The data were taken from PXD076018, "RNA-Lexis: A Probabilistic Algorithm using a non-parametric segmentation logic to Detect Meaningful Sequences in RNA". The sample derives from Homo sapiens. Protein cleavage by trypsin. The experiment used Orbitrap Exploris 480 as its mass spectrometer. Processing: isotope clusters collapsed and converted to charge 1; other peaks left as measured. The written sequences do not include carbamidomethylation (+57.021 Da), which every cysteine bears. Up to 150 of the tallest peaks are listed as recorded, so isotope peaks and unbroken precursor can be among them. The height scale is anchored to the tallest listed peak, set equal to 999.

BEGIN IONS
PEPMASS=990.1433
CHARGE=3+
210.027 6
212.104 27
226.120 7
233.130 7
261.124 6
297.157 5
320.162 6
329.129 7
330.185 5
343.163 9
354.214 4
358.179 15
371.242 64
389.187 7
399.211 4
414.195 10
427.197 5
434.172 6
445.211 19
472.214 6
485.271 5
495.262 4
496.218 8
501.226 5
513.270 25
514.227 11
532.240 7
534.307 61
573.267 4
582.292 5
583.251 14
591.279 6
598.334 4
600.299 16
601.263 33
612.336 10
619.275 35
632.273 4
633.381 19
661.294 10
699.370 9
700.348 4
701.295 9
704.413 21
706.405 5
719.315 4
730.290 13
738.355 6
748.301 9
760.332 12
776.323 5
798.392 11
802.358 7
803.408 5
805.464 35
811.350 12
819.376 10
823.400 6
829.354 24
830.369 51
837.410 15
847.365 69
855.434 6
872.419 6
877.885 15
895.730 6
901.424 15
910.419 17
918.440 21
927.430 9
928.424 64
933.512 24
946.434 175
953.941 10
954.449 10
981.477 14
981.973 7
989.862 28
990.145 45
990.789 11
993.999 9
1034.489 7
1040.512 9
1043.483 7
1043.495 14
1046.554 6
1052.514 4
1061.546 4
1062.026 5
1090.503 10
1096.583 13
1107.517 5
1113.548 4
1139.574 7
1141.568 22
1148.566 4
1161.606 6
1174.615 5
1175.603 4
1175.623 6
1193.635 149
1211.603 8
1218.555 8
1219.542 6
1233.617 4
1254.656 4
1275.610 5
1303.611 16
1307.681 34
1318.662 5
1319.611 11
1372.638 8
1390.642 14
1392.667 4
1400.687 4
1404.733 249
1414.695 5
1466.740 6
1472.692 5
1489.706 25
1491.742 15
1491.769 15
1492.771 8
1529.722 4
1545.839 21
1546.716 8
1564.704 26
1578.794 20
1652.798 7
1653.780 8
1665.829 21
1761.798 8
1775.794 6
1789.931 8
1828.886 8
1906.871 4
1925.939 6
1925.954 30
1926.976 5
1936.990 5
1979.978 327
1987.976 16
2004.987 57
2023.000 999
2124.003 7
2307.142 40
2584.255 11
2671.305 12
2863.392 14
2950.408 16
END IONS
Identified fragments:
mz,ion
212.10,internal PN
233.13,internal PY-CO
261.12,internal PY
329.13,b3-H2O
343.16,internal PTSG
354.21,y3-NH3
358.18,internal PPY
371.24,y3
389.19,internal PYQ
434.17,b4
445.21,internal PPYS
513.27,internal PTSGAV
532.24,internal PPYSS
534.31,y4
619.28,internal PPYSSS
632.27,b6
633.38,y5
701.30,b7-H2O
704.41,y6
776.32,b8
805.46,y7
819.38,a9
829.35,b9-H2O
847.37,b9
918.44,a10
928.42,b10-H2O
933.51,y8
946.43,b10
990.15,precursor 3+
1043.50,b11
1061.55,y19 2+
1096.58,y9
1175.62,y10-H2O
1193.64,y10
1275.61,a13
1303.61,b13
1307.68,y11
1372.64,b14-H2O
1390.64,b14
1404.73,y12
1491.77,y13
1492.77,y13 M+1
1564.70,b16
1578.79,y14
1665.83,y15
1775.79,b18
1828.89,y16
1925.95,y17
2004.99,y18-H2O
2023.00,y18
Assignment: VSCSPTSGAVPPYSSSPNPYQTAVYPVR (0.99)
Modified residues: only the fixed ones | Molecular formula: C131H198N34O43S | Theoretical neutral mass: 2967.4073 Da | Precursor mass error: +0.3 ppm | Bonds covered: 20 of 27 | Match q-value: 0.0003 | Neutral mass: 2967.408 Da | Residues whose order the peaks leave open: V1-S4, P5-T6, S7-G8, P26-R28